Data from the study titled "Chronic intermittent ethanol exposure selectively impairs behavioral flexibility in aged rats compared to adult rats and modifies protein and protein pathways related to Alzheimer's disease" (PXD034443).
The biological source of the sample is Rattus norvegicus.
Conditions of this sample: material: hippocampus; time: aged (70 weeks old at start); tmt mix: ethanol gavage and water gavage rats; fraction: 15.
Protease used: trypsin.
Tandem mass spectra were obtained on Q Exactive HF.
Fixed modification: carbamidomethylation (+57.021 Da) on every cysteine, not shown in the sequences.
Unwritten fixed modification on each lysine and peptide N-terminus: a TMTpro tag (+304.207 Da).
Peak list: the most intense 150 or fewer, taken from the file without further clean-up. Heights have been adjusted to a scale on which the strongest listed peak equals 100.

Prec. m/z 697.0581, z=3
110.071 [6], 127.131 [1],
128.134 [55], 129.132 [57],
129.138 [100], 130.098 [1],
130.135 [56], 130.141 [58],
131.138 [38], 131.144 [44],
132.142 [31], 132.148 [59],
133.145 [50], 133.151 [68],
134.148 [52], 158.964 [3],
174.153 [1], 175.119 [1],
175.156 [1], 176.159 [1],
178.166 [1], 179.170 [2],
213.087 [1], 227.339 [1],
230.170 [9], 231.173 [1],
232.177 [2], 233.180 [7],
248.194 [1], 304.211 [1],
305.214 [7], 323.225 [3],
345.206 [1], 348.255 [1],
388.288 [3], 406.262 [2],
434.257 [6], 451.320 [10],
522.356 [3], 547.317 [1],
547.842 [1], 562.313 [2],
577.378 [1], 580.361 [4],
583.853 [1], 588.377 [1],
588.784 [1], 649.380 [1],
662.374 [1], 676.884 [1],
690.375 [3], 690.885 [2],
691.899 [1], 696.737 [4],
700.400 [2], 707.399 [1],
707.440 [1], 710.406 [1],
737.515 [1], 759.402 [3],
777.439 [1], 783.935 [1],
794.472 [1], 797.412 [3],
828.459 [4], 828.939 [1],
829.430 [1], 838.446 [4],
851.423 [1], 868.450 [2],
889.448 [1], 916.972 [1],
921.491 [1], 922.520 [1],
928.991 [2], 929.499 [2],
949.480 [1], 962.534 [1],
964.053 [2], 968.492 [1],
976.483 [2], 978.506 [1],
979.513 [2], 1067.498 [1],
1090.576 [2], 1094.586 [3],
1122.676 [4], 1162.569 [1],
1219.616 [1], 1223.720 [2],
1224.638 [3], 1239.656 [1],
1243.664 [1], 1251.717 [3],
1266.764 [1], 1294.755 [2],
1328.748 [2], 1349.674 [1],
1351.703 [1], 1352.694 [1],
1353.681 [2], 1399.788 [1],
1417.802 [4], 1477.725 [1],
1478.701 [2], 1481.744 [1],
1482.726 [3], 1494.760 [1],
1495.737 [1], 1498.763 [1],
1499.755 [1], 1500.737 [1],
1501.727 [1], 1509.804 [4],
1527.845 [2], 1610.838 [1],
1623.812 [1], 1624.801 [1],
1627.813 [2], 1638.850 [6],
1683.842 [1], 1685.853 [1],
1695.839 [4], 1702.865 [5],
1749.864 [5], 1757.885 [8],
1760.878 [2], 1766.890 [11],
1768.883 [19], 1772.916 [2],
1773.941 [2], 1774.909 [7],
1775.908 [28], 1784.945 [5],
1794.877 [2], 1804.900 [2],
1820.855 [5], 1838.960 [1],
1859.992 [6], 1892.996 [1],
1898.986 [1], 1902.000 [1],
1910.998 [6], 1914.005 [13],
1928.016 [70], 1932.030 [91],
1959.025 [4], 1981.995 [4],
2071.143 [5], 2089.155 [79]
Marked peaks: {"127.131": "tag reporter", "128.134": "tag reporter", "129.132": "tag reporter", "129.138": "tag reporter", "130.135": "tag reporter", "130.141": "tag reporter", "131.138": "tag reporter", "131.144": "tag reporter", "132.142": "tag reporter", "132.148": "tag reporter", "133.145": "tag reporter", "133.151": "tag reporter", "134.148": "tag reporter", "305.214": "cleaved tag", "406.262": "a1", "434.257": "b1", "451.320": "y1", "562.313": "b2", "580.361": "y2", "662.374": "a3", "690.375": "b3", "700.400": "y6^2+", "828.459": "y8^2+", "838.446": "y4", "949.480": "y5-18", "1122.676": "b4", "1223.720": "a5", "1251.717": "b5", "1399.788": "y6", "1509.804": "b7", "1527.845": "y7", "1638.850": "b8", "2089.155": "p"}
Likeliest peptide: EQQKEEEEK
Est. probability: 90%
PTMs: only the fixed ones | Precursor mass error: +0.2 ppm | Observed mass: 2088.152 Da